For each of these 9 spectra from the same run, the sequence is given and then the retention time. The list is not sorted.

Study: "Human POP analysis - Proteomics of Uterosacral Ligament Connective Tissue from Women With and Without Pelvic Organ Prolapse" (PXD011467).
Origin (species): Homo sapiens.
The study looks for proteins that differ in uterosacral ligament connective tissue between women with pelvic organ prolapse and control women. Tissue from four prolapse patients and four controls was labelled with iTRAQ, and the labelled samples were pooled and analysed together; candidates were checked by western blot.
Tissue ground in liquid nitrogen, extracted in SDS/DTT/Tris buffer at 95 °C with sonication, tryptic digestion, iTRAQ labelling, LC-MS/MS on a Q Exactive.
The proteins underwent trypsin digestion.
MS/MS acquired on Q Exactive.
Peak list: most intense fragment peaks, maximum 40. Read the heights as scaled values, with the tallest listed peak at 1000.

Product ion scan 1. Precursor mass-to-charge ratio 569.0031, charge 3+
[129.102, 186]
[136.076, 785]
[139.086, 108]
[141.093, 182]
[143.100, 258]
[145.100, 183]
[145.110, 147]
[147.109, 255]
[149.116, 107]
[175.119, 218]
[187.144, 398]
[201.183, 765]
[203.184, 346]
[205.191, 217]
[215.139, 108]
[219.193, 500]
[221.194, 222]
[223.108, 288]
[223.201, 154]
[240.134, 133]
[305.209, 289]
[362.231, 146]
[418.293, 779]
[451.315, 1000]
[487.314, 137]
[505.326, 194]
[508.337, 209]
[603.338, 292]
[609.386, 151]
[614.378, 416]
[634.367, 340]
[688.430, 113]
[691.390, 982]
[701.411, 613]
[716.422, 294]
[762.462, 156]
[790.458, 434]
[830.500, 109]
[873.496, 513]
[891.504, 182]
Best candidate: [iTRAQ8plex]-LSEGVTISYK[iTRAQ8plex]
Certainty: secure
Matched peaks:
[129.102, 186] "?"
[136.076, 785] "imm(Y)"
[139.086, 108] "?"
[141.093, 182] "?"
[143.100, 258] "?"
[145.100, 183] "?"
[145.110, 147] "?"
[147.109, 255] "?"
[149.116, 107] "?"
[175.119, 218] "?"
[187.144, 398] "int TI-CO"
[201.183, 765] "?"
[203.184, 346] "?"
[205.191, 217] "?"
[215.139, 108] "int TI"
[219.193, 500] "?"
[221.194, 222] "?"
[223.108, 288] "?"
[223.201, 154] "?"
[240.134, 133] "?"
[305.209, 289] "intact tag"
[362.231, 146] "?"
[418.293, 779] "b1+"
[451.315, 1000] "y1+"
[487.314, 137] "b2-H2O+"
[505.326, 194] "b2+"
[508.337, 209] "?"
[603.338, 292] "?"
[609.386, 151] "?"
[614.378, 416] "y2+"
[634.367, 340] "b3+"
[688.430, 113] "?"
[691.390, 982] "b4+"
[701.411, 613] "y3+"
[716.422, 294] "?"
[762.462, 156] "a5+"
[790.458, 434] "b5+"
[830.500, 109] "?"
[873.496, 513] "b6-H2O+"
[891.504, 182] "b6+"
Elution time: 43.0 minutes

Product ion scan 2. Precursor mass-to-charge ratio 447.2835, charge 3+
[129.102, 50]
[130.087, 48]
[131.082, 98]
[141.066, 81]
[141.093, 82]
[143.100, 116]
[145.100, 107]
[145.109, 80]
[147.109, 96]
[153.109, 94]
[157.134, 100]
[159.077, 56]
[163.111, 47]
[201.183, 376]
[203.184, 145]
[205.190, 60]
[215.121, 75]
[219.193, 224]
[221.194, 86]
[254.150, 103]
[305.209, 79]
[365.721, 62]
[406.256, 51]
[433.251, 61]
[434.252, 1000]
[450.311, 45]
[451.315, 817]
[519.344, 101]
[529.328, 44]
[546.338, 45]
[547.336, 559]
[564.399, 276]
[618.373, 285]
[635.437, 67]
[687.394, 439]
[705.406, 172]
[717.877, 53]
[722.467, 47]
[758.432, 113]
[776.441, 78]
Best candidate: [iTRAQ8plex]-ELASALK[iTRAQ8plex]
Certainty: probable
Matched peaks:
[129.102, 50] "?"
[130.087, 48] "?"
[131.082, 98] "int AS-CO"
[141.066, 81] "int AS-H2O"
[141.093, 82] "?"
[143.100, 116] "?"
[145.100, 107] "?"
[145.109, 80] "?"
[147.109, 96] "?"
[153.109, 94] "?"
[157.134, 100] "?"
[159.077, 56] "int AS"
[163.111, 47] "?"
[201.183, 376] "?"
[203.184, 145] "?"
[205.190, 60] "?"
[215.121, 75] "?"
[219.193, 224] "?"
[221.194, 86] "?"
[254.150, 103] "?"
[305.209, 79] "intact tag"
[365.721, 62] "?"
[406.256, 51] "a1+"
[433.251, 61] "?"
[434.252, 1000] "b1+"
[450.311, 45] "?"
[451.315, 817] "y1+"
[519.344, 101] "a2+"
[529.328, 44] "b2-H2O+"
[546.338, 45] "?"
[547.336, 559] "b2+"
[564.399, 276] "y2+"
[618.373, 285] "b3+"
[635.437, 67] "y3+"
[687.394, 439] "b4-H2O+"
[705.406, 172] "b4+"
[717.877, 53] "?"
[722.467, 47] "y4+"
[758.432, 113] "b5-H2O+"
[776.441, 78] "b5+"
Elution time: 35.5 minutes

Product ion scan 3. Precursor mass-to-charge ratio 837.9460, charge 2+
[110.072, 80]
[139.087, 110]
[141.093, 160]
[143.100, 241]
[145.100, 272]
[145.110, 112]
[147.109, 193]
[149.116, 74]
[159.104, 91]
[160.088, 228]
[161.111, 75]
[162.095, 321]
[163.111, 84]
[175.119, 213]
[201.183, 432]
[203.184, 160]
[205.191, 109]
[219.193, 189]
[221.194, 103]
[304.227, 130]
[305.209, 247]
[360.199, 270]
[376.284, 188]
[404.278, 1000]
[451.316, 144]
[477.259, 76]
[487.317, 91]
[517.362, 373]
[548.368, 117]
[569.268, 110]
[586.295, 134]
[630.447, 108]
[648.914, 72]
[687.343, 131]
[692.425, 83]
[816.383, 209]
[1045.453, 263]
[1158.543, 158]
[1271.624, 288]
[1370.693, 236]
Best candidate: [iTRAQ8plex]-VLIGGDETPEGQR
Certainty: secure
Matched peaks:
[110.072, 80] "?"
[139.087, 110] "?"
[141.093, 160] "?"
[143.100, 241] "?"
[145.100, 272] "?"
[145.110, 112] "?"
[147.109, 193] "?"
[149.116, 74] "?"
[159.104, 91] "?"
[160.088, 228] "?"
[161.111, 75] "?"
[162.095, 321] "?"
[163.111, 84] "?"
[175.119, 213] "y1+"
[201.183, 432] "?"
[203.184, 160] "?"
[205.191, 109] "?"
[219.193, 189] "?"
[221.194, 103] "?"
[304.227, 130] "?"
[305.209, 247] "?"
[360.199, 270] "y3+"
[376.284, 188] "a1+"
[404.278, 1000] "b1+"
[451.316, 144] "?"
[477.259, 76] "?"
[487.317, 91] "?"
[517.362, 373] "b2+"
[548.368, 117] "?"
[569.268, 110] "y5-NH3+"
[586.295, 134] "y5+"
[630.447, 108] "b3+"
[648.914, 72] "?"
[687.343, 131] "y6+"
[692.425, 83] "?"
[816.383, 209] "y7+"
[1045.453, 263] "y10+"
[1158.543, 158] "y11+"
[1271.624, 288] "y12+"
[1370.693, 236] "?"
Elution time: 37.1 minutes

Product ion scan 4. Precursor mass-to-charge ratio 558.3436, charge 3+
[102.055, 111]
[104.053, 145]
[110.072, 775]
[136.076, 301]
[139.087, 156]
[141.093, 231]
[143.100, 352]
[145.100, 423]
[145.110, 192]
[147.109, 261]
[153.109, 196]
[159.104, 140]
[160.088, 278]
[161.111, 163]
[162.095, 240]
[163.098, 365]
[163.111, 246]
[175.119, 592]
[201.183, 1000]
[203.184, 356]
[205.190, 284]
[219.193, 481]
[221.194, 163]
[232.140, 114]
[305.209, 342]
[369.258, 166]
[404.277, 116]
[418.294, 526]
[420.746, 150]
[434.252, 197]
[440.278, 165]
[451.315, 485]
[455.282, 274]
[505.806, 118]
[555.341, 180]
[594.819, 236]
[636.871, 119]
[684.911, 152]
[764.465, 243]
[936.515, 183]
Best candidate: [iTRAQ8plex]-K[iTRAQ8plex]GDTVYILR
Certainty: secure
Matched peaks:
[102.055, 111] "?"
[104.053, 145] "?"
[110.072, 775] "?"
[136.076, 301] "imm(Y)"
[139.087, 156] "?"
[141.093, 231] "?"
[143.100, 352] "?"
[145.100, 423] "?"
[145.110, 192] "?"
[147.109, 261] "?"
[153.109, 196] "?"
[159.104, 140] "?"
[160.088, 278] "?"
[161.111, 163] "?"
[162.095, 240] "?"
[163.098, 365] "?"
[163.111, 246] "?"
[175.119, 592] "y1+"
[201.183, 1000] "?"
[203.184, 356] "?"
[205.190, 284] "?"
[219.193, 481] "?"
[221.194, 163] "?"
[232.140, 114] "?"
[305.209, 342] "intact tag"
[369.258, 166] "b1++"
[404.277, 116] "?"
[418.294, 526] "?"
[420.746, 150] "?"
[434.252, 197] "?"
[440.278, 165] "?"
[451.315, 485] "?"
[455.282, 274] "b3++"
[505.806, 118] "b4++"
[555.341, 180] "b5++"
[594.819, 236] "?"
[636.871, 119] "b6++"
[684.911, 152] "b7-NH3++"
[764.465, 243] "y6+"
[936.515, 183] "y8+"
Elution time: 37.2 minutes

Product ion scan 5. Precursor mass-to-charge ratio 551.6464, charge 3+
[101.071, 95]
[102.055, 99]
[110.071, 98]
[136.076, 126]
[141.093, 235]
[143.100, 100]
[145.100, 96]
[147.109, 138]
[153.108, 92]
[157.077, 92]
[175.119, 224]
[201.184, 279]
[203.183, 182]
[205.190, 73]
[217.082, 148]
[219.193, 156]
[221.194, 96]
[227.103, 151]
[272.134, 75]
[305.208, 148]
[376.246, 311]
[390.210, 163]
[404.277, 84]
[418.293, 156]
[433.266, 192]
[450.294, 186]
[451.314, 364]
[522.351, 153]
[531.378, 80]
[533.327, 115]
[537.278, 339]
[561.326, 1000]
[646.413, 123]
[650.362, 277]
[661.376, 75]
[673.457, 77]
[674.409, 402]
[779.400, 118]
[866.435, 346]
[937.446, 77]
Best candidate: [iTRAQ8plex]-AGQLLSELFTNR
Certainty: probable
Matched peaks:
[101.071, 95] "imm(Q)"
[102.055, 99] "imm(E)"
[110.071, 98] "?"
[136.076, 126] "?"
[141.093, 235] "?"
[143.100, 100] "?"
[145.100, 96] "?"
[147.109, 138] "?"
[153.108, 92] "?"
[157.077, 92] "?"
[175.119, 224] "y1+"
[201.184, 279] "?"
[203.183, 182] "?"
[205.190, 73] "?"
[217.082, 148] "int SE"
[219.193, 156] "?"
[221.194, 96] "?"
[227.103, 151] "?"
[272.134, 75] "y2-NH3+"
[305.208, 148] "?"
[376.246, 311] "b1+"
[390.210, 163] "y3+"
[404.277, 84] "?"
[418.293, 156] "?"
[433.266, 192] "b2+"
[450.294, 186] "?"
[451.314, 364] "?"
[522.351, 153] "?"
[531.378, 80] "?"
[533.327, 115] "a3+"
[537.278, 339] "y4+"
[561.326, 1000] "b3+"
[646.413, 123] "a4+"
[650.362, 277] "y5+"
[661.376, 75] "?"
[673.457, 77] "?"
[674.409, 402] "b4+"
[779.400, 118] "y6+"
[866.435, 346] "y7+"
[937.446, 77] "?"
Elution time: 81.7 minutes

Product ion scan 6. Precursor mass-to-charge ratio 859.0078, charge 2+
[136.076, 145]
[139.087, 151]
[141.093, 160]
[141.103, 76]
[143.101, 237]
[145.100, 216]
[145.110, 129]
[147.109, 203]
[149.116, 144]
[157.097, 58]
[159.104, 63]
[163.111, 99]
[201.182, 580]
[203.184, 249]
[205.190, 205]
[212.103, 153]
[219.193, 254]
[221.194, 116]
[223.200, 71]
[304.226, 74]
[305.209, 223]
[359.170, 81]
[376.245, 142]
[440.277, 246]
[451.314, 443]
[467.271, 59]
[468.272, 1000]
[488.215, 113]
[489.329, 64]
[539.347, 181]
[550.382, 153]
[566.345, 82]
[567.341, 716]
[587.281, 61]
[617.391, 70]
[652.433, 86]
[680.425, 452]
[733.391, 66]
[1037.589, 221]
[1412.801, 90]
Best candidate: [iTRAQ8plex]-YVLPNFEVK[iTRAQ8plex]
Certainty: secure
Matched peaks:
[136.076, 145] "imm(Y)"
[139.087, 151] "?"
[141.093, 160] "?"
[141.103, 76] "?"
[143.101, 237] "?"
[145.100, 216] "?"
[145.110, 129] "?"
[147.109, 203] "?"
[149.116, 144] "?"
[157.097, 58] "?"
[159.104, 63] "?"
[163.111, 99] "?"
[201.182, 580] "?"
[203.184, 249] "?"
[205.190, 205] "?"
[212.103, 153] "int PN"
[219.193, 254] "?"
[221.194, 116] "?"
[223.200, 71] "?"
[304.226, 74] "?"
[305.209, 223] "intact tag"
[359.170, 81] "int PNF"
[376.245, 142] "?"
[440.277, 246] "a1+"
[451.314, 443] "y1+"
[467.271, 59] "?"
[468.272, 1000] "b1+"
[488.215, 113] "?"
[489.329, 64] "?"
[539.347, 181] "a2+"
[550.382, 153] "y2+"
[566.345, 82] "?"
[567.341, 716] "b2+"
[587.281, 61] "int PNFEV"
[617.391, 70] "?"
[652.433, 86] "a3+"
[680.425, 452] "b3+"
[733.391, 66] "?"
[1037.589, 221] "y6+"
[1412.801, 90] "?"
Elution time: 55.4 minutes

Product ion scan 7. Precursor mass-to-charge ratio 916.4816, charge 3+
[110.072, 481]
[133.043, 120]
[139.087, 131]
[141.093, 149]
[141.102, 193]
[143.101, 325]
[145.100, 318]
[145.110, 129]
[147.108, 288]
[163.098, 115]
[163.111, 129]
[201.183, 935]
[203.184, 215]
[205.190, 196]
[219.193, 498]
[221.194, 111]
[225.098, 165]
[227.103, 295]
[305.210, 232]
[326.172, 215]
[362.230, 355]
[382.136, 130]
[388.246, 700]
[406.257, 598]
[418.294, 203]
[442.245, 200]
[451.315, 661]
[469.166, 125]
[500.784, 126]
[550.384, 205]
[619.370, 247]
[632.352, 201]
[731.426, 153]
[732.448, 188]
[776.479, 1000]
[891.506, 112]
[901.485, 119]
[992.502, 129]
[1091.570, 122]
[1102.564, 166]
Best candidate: [iTRAQ8plex]-TPEVTC[Carbamidomethyl]VVVDVSHEDPEVK[iTRAQ8plex]
Certainty: secure
Matched peaks:
[110.072, 481] "imm(H)"
[133.043, 120] "imm(C(cam))"
[139.087, 131] "?"
[141.093, 149] "?"
[141.102, 193] "?"
[143.101, 325] "?"
[145.100, 318] "?"
[145.110, 129] "?"
[147.108, 288] "?"
[163.098, 115] "?"
[163.111, 129] "?"
[201.183, 935] "?"
[203.184, 215] "?"
[205.190, 196] "?"
[219.193, 498] "?"
[221.194, 111] "?"
[225.098, 165] "?"
[227.103, 295] "?"
[305.210, 232] "intact tag"
[326.172, 215] "int PEV"
[362.230, 355] "?"
[382.136, 130] "int HED"
[388.246, 700] "?"
[406.257, 598] "b1+"
[418.294, 203] "?"
[442.245, 200] "?"
[451.315, 661] "y1+"
[469.166, 125] "int SHED"
[500.784, 126] "?"
[550.384, 205] "y2+"
[619.370, 247] "?"
[632.352, 201] "b3+"
[731.426, 153] "b4+"
[732.448, 188] "?"
[776.479, 1000] "y4+"
[891.506, 112] "y5+"
[901.485, 119] "?"
[992.502, 129] "b6+"
[1091.570, 122] "b7+"
[1102.564, 166] "?"
Elution time: 54.1 minutes

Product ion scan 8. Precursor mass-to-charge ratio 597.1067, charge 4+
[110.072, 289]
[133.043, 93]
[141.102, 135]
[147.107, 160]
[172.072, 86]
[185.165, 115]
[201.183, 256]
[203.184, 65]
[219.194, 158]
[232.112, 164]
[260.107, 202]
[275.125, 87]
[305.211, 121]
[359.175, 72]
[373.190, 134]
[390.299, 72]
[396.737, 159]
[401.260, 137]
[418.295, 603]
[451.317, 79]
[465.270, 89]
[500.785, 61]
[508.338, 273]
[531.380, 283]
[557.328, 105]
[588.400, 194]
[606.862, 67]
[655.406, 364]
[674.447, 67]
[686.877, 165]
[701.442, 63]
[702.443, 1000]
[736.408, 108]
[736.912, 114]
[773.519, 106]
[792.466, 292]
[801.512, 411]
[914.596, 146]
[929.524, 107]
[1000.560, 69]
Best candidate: [iTRAQ8plex]-LLGNVLVC[Carbamidomethyl]VLAHHFGK[iTRAQ8plex]
Certainty: secure
Matched peaks:
[110.072, 289] "imm(H)"
[133.043, 93] "imm(C(cam))"
[141.102, 135] "?"
[147.107, 160] "?"
[172.072, 86] "int GN"
[185.165, 115] "?"
[201.183, 256] "?"
[203.184, 65] "?"
[219.194, 158] "?"
[232.112, 164] "int VC[Carbamidomethyl]-CO"
[260.107, 202] "int VC[Carbamidomethyl]"
[275.125, 87] "int HH"
[305.211, 121] "intact tag"
[359.175, 72] "int VC[Carbamidomethyl]V"
[373.190, 134] "int LVC[Carbamidomethyl]"
[390.299, 72] "a1+"
[396.737, 159] "y4++"
[401.260, 137] "?"
[418.295, 603] "b1+"
[451.317, 79] "y1+"
[465.270, 89] "y5++"
[500.785, 61] "y6++"
[508.338, 273] "y2+"
[531.380, 283] "b2+"
[557.328, 105] "y7++"
[588.400, 194] "b3+"
[606.862, 67] "y8++"
[655.406, 364] "y3+"
[674.447, 67] "a4+"
[686.877, 165] "y9++"
[701.442, 63] "?"
[702.443, 1000] "b4+"
[736.408, 108] "y10++"
[736.912, 114] "y10++ 13C"
[773.519, 106] "a5+"
[792.466, 292] "y4+"
[801.512, 411] "b5+"
[914.596, 146] "b6+"
[929.524, 107] "y5+"
[1000.560, 69] "y6+"
Elution time: 83.7 minutes

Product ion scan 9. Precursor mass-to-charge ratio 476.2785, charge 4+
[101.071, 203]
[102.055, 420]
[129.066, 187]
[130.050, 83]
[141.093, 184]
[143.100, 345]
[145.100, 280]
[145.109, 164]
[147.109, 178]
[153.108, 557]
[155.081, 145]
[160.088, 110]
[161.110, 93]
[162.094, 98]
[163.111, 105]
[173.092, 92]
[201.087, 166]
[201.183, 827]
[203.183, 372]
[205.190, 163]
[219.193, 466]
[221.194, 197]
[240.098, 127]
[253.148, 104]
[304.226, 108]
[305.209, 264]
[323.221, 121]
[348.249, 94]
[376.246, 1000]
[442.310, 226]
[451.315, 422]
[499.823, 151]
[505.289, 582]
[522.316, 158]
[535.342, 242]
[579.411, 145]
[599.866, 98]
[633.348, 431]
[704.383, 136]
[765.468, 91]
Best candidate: [iTRAQ8plex]-AEQAEADK[iTRAQ8plex]K[iTRAQ8plex]
Certainty: secure
Matched peaks:
[101.071, 203] "imm(Q)"
[102.055, 420] "imm(E)"
[129.066, 187] "?"
[130.050, 83] "?"
[141.093, 184] "?"
[143.100, 345] "?"
[145.100, 280] "?"
[145.109, 164] "?"
[147.109, 178] "?"
[153.108, 557] "?"
[155.081, 145] "?"
[160.088, 110] "?"
[161.110, 93] "?"
[162.094, 98] "?"
[163.111, 105] "?"
[173.092, 92] "?"
[201.087, 166] "?"
[201.183, 827] "?"
[203.183, 372] "?"
[205.190, 163] "?"
[219.193, 466] "?"
[221.194, 197] "?"
[240.098, 127] "?"
[253.148, 104] "?"
[304.226, 108] "?"
[305.209, 264] "intact tag"
[323.221, 121] "?"
[348.249, 94] "a1+"
[376.246, 1000] "b1+"
[442.310, 226] "y2++"
[451.315, 422] "y1+"
[499.823, 151] "y3++"
[505.289, 582] "b2+"
[522.316, 158] "?"
[535.342, 242] "y4++"
[579.411, 145] "?"
[599.866, 98] "y5++"
[633.348, 431] "b3+"
[704.383, 136] "b4+"
[765.468, 91] "?"
Elution time: 18.8 minutes